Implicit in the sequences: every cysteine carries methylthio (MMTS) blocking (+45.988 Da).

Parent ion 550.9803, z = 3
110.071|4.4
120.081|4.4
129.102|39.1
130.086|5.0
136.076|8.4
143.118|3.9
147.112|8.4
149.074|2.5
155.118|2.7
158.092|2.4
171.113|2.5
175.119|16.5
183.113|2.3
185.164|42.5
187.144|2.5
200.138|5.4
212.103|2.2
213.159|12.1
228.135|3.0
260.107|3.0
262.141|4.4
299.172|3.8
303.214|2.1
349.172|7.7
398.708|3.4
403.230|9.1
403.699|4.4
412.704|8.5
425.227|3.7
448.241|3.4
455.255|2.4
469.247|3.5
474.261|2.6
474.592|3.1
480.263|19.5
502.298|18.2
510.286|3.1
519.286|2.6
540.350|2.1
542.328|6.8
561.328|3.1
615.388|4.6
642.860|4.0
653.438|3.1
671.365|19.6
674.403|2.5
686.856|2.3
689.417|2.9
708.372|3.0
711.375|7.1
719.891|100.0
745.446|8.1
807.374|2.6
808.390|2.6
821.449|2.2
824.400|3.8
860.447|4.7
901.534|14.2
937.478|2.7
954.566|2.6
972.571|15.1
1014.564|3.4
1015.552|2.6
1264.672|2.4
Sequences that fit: {"VIPGNRPSNTLVVER": 0.99}
Calculated mass: 1649.9213 Da | Precursor mass error: -1.4 ppm | Intensity explained: 53% | Neutral mass: 1649.919 Da | Residues the ladder does not order: V1-I2, N5-R6, P7-S8, N9-T10
What each peak is:
158.092	y_1-NH3
175.119	y_1
185.164	a_2
213.159	b_2
403.230	y_3
425.227	internal-PGNR
480.263	y_13³⁺
502.298	y_4
615.388	y_5
642.860	y_11²⁺
671.365	y_12²⁺
674.403	b_13²⁺
711.375	y_13-NH3²⁺
719.891	y_13²⁺
821.449	b_8
1014.564	y_9
Likely interfering peptide: KAGVAILVSDK/2 at m/z 550.84, with y_1 147.112, b_2 200.138, y_2 262.141, y_3 349.172, y_4 448.241, b_6 540.350, y_5 561.328, b_7 653.438, y_7 745.446, y_9 901.534, b_10 954.566, y_10 972.571

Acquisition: Proteolysis: trypsin. The instrument was Orbitrap Exploris 480, and the fragmentation method was HCD.